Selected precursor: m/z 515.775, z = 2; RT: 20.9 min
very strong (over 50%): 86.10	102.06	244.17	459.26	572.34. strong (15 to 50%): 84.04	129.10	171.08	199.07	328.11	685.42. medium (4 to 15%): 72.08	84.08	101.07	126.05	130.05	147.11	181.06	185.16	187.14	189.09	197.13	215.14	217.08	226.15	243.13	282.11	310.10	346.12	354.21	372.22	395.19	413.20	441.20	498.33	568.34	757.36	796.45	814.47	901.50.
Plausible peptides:
#1 ESEILSQPK [very high, 99%]
Mods: none | Molecular formula: C44H75N11O17 | Bond coverage: 8 of 8 | Source protein: Partner and localizer of BRCA2 (PALB2, Q86YC2) | Species: Homo sapiens | Neutral mass: 1029.535 Da
Fragment ions: 84.04 immonium E-H2O, 84.08 immonium K-NH3, 86.10 immonium L/I, 101.07 immonium Q, 102.06 a1, 129.10 y1-H2O, 147.11 y1, 189.09 a2, 199.07 b2-H2O, 215.14 internal-EI-CO, 217.08 b2, 226.15 y2-H2O, 243.13 internal-EI, 244.17 y2, 328.11 b3-H2O, 346.12 b3, 354.21 y3-H2O, 372.22 y3, 441.20 b4-H2O, 459.26 y4, 572.34 y5, 685.42 y6, 796.45 y7-H2O, 814.47 y7, 901.50 y8

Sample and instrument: Sample origin: Homo sapiens. Peptides were generated by digestion with trypsin. Mass spectrometer: Q Exactive. Fragmentation method: HCD.